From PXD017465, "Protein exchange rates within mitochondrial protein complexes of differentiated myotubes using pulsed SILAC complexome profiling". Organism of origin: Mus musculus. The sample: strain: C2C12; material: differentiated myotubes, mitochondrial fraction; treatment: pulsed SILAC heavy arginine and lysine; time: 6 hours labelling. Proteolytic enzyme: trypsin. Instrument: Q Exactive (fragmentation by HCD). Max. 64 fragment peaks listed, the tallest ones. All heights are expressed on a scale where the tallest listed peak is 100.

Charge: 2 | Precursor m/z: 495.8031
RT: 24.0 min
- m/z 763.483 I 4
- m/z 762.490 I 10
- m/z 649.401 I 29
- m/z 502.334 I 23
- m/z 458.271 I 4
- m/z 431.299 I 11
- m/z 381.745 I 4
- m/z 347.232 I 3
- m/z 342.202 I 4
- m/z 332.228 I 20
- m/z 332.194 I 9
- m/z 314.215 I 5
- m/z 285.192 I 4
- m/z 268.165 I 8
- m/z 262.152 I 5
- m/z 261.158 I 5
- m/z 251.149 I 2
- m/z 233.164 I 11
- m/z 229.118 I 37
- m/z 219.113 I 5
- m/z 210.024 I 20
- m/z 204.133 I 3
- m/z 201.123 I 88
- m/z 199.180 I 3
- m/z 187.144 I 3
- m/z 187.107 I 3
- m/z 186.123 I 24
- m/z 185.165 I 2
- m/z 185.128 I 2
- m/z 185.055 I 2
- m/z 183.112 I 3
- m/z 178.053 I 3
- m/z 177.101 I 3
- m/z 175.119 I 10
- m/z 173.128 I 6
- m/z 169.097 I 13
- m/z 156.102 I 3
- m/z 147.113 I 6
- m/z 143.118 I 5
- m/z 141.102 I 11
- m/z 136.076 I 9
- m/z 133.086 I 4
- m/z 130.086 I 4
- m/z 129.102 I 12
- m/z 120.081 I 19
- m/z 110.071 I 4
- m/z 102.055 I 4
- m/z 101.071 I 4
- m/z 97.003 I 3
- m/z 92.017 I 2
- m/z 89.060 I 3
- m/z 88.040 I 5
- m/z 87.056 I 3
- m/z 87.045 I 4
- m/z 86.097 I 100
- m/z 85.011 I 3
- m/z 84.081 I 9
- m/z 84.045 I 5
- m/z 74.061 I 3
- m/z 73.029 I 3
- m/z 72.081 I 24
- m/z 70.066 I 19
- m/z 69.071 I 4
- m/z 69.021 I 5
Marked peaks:
147.11,y1
332.23,y2
431.30,y3
502.33,y4
649.40,y5
762.49,y6
381.75,y6++
229.12,b2
342.20,b3
129.10,y1-H2O
130.09,y1-NH3
314.22,y2-H2O
88.04,a1
201.12,a2
219.11,internal FA
233.16,internal IF-CO
261.16,internal IF
285.19,internal VK(+57.02)
332.19,internal IFA
72.08,imm. V
84.08,imm. K-NH3
86.10,imm. L/I
120.08,imm. F
Top candidate: DIIFAVK(+57.02)K (likely, 70%) or another sequence or form (unlikely, 30%)
Observed mass: 989.592 Da